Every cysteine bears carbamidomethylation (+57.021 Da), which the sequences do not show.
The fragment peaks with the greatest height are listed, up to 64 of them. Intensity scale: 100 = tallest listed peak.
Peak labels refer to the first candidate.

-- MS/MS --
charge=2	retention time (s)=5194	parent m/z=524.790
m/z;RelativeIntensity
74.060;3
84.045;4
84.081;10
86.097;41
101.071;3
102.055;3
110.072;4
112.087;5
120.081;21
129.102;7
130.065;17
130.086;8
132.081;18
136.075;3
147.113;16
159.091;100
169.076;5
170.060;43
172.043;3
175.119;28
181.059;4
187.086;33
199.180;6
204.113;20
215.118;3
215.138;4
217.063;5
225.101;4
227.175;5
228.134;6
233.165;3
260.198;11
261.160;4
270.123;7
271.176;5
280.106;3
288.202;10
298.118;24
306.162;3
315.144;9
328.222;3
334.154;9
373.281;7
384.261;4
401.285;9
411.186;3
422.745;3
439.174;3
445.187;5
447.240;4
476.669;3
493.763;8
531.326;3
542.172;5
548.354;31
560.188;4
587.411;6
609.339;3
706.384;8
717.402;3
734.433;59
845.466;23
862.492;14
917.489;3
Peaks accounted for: 175.119 (y1), 288.202 (y2), 401.285 (y3), 548.354 (y4), 734.433 (y5), 862.492 (y6), 315.144 (b2), 271.176 (y2-NH3), 384.261 (y3-NH3), 531.326 (y4-NH3), 717.402 (y5-NH3), 845.466 (y6-NH3), 298.118 (b2-NH3), 199.180 (internal-LL-CO), 227.175 (internal-LL), 233.165 (internal-FL-CO), 261.160 (internal-FL), 306.162 (internal-WF-CO), 334.154 (internal-WF), 447.240 (internal-WFL), 84.045 (immonium Q-NH3), 86.097 (immonium L/I), 101.071 (immonium Q), 112.087 (immonium R-NH3), 120.081 (immonium F), 159.091 (immonium W)
Proposed peptide: WQWFLLR - secure
Share of listed intensity explained: 59%; Bond coverage: 6 of 6; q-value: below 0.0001; Source protein: LY6/PLAUR domain containing 4 (LYPD4, A0AC11CEL6); Protein positions: 45-51; Measured neutral mass: 1047.565 Da

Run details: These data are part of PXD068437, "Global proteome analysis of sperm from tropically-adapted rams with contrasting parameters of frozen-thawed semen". Sample species: Ovis aries. Enzymatic digestion was performed using trypsin. Instrument used: Q Exactive Plus.